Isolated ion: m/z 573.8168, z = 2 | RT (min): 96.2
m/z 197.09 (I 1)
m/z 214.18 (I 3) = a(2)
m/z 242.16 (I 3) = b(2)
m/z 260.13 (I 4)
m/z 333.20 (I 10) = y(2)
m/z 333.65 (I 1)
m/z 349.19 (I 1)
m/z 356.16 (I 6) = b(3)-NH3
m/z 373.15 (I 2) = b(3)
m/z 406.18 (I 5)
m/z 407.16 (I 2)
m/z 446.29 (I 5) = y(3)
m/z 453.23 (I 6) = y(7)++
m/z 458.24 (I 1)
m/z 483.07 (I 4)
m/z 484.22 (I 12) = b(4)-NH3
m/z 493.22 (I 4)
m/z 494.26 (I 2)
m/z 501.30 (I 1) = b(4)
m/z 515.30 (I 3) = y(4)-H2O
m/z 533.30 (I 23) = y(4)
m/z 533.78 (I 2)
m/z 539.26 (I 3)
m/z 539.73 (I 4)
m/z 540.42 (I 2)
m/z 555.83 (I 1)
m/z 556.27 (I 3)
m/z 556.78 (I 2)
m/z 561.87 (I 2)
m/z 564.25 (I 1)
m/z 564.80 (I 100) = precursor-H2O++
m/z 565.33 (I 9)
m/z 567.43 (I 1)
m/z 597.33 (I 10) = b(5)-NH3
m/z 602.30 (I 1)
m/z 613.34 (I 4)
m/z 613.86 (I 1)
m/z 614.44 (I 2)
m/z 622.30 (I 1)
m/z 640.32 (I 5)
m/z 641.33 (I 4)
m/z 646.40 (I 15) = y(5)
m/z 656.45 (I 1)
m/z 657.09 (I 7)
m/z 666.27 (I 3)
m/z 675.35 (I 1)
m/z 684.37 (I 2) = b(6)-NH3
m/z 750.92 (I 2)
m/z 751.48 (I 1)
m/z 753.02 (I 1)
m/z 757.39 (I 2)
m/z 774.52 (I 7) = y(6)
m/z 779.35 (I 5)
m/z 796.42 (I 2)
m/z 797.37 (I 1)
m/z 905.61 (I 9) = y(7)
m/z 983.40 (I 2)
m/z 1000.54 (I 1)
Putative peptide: QLMQLSIWK (very high)
Modifications: none
Molecular formula: C53H87N13O13S
Share of listed intensity explained: 68%
Bond coverage: 6 of 8
Source protein: Uncharacterized protein (AB1Y20_005918, A0AB34J1R2)
Taxon: Prymnesium parvum
Measured neutral mass: 1145.619 Da

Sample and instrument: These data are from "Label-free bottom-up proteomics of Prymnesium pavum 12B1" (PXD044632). Sample: Prymnesium parvum. Recorded for this sample: strain: 12B1; material: lyophilized cell pellet; extract: tryptic peptides (urea/SDS lysate). The peptides come from proteins digested with trypsin. Spectra were acquired by CID fragmentation; the instrument was Orbitrap Fusion. Fragment masses are of low resolution, good to about 0.5 m/z.